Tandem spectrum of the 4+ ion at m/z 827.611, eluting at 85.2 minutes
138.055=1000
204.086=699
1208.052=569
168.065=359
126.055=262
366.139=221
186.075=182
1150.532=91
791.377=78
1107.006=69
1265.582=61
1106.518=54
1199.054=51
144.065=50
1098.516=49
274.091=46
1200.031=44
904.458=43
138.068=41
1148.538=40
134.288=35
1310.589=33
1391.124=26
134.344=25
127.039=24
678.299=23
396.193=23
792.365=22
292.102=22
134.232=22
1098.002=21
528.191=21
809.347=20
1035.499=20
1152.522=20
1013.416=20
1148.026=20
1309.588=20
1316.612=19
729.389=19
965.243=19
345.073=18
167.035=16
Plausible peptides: {"YRGTAGNALMDGASQLMGENR carrying about 1095 Da of N-glycan of unsettled composition": "fairly high, 90%"}
Identified fragments: 138.055 (oxonium HexNAc fragment), 144.065 (oxonium HexNAc fragment), 168.065 (oxonium HexNAc-2H2O), 186.075 (oxonium HexNAc-H2O), 204.086 (oxonium HexNAc), 366.139 (oxonium HexHexNAc), 396.193 (b8++), 528.191 (oxonium Hex2HexNAc), 791.377 (b8+), 904.458 (b9+), 1035.499 (b10+), 1106.518 (Y0++), 1150.532 (b11+), 1208.052 (Y1++), 1309.588 (Y2++)

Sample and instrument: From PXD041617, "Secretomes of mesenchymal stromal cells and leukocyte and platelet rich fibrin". The sample was taken from Homo sapiens. The study compares the secreted proteome of human bone marrow mesenchymal stromal cells with that of leukocyte- and platelet-rich fibrin, an established growth-factor therapy, in the context of wound healing and regeneration. Conditioned media from three donors per group were analysed by label-free quantitative proteomics, with an additional pooled sample per group. Recorded for this sample: material: L-PRF conditioned medium; extract: conditioned medium, 3 kDa ultrafiltration. The enzyme used for digestion was trypsin. The instrument in this experiment was LTQ Orbitrap Elite; ions were fragmented by HCD.